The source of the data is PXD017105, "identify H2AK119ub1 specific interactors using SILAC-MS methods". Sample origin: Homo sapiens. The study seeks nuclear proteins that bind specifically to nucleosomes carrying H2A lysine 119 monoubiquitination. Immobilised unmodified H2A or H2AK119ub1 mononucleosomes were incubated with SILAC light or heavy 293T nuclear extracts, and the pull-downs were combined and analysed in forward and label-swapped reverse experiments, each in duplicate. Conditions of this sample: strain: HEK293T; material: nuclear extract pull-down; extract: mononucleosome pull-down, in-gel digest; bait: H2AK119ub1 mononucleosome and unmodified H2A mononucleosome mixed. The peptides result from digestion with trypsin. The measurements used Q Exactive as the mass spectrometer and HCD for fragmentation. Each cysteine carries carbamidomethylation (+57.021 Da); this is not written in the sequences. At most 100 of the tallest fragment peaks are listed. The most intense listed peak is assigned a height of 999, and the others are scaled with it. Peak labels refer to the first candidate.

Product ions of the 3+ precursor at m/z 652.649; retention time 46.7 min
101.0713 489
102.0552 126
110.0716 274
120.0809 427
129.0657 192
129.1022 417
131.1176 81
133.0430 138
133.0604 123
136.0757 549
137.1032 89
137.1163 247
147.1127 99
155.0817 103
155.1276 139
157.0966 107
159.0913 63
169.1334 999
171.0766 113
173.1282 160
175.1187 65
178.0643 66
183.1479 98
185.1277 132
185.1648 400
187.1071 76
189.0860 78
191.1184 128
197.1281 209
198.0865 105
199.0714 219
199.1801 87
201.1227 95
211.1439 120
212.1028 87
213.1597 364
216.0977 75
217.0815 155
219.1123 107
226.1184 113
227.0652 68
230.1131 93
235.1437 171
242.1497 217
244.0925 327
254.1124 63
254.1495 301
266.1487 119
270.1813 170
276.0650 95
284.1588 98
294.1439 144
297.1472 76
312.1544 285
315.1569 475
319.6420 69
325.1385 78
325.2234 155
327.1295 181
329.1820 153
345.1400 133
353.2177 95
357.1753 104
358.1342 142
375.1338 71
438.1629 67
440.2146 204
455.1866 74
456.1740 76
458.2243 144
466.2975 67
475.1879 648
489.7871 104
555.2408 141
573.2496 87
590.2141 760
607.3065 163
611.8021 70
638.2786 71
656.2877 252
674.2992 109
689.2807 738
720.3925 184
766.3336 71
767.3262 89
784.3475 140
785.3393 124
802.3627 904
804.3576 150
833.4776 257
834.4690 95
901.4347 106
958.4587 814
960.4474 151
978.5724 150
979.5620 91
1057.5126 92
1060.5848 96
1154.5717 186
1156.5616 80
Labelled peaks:
mz,ion
802.36,b7
958.46,y8
590.21,y4
689.28,y5
475.19,y3
101.07,immonium Q
315.16,y2
254.15,internal-PVG
312.15,b3-H2O
656.29,b6-H2O
137.12,y1-H2O
199.07,b2-H2O
440.21,b4-H2O
1154.57,b11
270.18,internal-GVL
217.08,b2
329.18,internal-SLQ
458.22,b4
555.24,b5-H2O
784.35,b7-H2O
155.13,y1
133.04,immonium C(cam)
345.14,y5^2+
102.06,a1
674.30,b6
901.43,y7
357.18,internal-LQD
353.22,internal-PVGV
1057.51,y9
573.25,b5
189.09,a2
297.15,y2-H2O
375.13,internal-VDC
Hits:
* ESLQDTQPVGVLVDCCK[+8.0142], probability 99%
Mods: a heavy SILAC label on K17 | Formula: C74[13C]6H134N20[15N]2O30S2 | Explained intensity: 46% | Bonds covered: 14 of 16 | Protein: RNA cytidine acetyltransferase (NAT10, Q9H0A0) | Species: Homo sapiens